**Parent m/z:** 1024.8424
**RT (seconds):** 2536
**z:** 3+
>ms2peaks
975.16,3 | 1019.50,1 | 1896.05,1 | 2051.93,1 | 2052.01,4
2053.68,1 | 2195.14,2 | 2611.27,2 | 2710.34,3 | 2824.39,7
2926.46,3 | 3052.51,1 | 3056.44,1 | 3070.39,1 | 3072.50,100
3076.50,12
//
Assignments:
1896.05  b17
2195.14  b20
2611.27  b24
2710.34  b25
2824.39  b26
3072.50  precursor
Assignment: LLNSITRPGSDHVTLKYPSDGDEDVNVM [low, 60%]

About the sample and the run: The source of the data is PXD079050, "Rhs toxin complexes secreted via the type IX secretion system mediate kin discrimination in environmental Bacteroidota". Organism: Chryseobacterium nematophagum. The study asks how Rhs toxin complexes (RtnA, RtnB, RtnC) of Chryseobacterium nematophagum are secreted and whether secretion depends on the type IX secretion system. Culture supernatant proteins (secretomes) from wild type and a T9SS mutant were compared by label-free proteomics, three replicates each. Recorded for this sample: material: culture supernatant (secreted proteins); time: overnight culture; extract: TCA precipitation. enzyme=trypsin. Tandem mass spectra were obtained on timsTOF HT.